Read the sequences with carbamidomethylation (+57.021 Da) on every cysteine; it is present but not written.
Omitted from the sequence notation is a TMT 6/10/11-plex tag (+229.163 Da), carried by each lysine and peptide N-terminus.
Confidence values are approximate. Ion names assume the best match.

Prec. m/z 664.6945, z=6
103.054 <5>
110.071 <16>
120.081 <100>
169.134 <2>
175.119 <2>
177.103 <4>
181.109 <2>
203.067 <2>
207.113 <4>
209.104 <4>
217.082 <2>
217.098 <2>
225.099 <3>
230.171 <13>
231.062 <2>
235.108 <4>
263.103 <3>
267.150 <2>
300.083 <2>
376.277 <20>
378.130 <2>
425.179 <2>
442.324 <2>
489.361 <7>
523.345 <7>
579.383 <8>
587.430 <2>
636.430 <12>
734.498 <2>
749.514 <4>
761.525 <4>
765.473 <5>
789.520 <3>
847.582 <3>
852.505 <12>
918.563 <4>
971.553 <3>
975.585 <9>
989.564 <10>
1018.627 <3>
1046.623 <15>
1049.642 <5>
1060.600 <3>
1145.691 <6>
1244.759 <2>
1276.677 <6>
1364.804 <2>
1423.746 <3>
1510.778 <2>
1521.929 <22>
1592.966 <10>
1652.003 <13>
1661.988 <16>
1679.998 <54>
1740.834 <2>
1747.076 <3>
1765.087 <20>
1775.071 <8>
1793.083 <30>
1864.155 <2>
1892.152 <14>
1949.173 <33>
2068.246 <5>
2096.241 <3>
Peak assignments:
376.277 → y1 +K
489.361 → y2 +L
636.430 → y3 +F
765.473 → y4 +E
852.505 → y5 +S
989.564 → y6 +H
1060.600 → y7 +A
1276.677 → y9 +SE
1423.746 → y10 +F
1510.778 → y11 +S
1740.834 → y13 +DD
587.430 → b1 +K
734.498 → b2 +F
847.582 → b3 +I
1049.642 → b5 +SD
1521.929 → b7 +KD
1592.966 → b8 +A
1679.998 → b9 +S
1793.083 → b10 +I
1892.152 → b11 +V
1949.173 → b12 +G
2096.241 → b13 +F
971.553 → y6-H2O
1661.988 → b9-H2O
1775.071 → b10-H2O
1652.003 → a9
1765.087 → a10
1864.155 → a11
2068.246 → a13
181.109 → internal AH-CO
203.067 → internal SD
207.113 → internal SF-CO
209.104 → internal AH
217.082 → internal SE
217.098 → internal SF-H2O
225.099 → internal HS
231.062 → internal DD
235.108 → internal SF
263.103 → internal FD
378.130 → internal FDD
425.179 → internal SEAH
110.071 → imm H
120.081 → imm F
230.171 → whole tag
Interpretation: KFISDKDASIVGFFDDSFSEAHSEFLK - confident, 99%
PTMs: only the fixed ones | Formula: C173[13C]16H284N36[15N]4O53 | Calculated monoisotopic mass: 3982.1176 Da | Explained intensity: 85% | Bond coverage: 22 of 26 | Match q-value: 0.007 | Source protein: Protein disulfide-isomerase A3 (PDIA3, P30101) | Residues: 147-173 | Taxon: Homo sapiens | Neutral mass: 3982.123 Da | Order not fixed by the main ion series: S4-D5, K6-D7, S19-E20

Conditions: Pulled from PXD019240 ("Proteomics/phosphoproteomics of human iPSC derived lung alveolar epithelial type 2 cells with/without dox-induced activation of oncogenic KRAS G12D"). Species sampled: Homo sapiens. Experimental condition: strain: iPSC line with NKX2-1 GFP and SFTPC tdTomato reporters; material: iPSC-derived alveolar epithelial type 2 cells; genotype: doxycycline-inducible KRAS G12D in AAVS1; extract: whole proteome; tmt mix: doxycycline vs vehicle. Peptides were generated by digestion with trypsin. MS used: Q Exactive HF-X. The software merged each recognised isotope cluster into one peak at charge 1.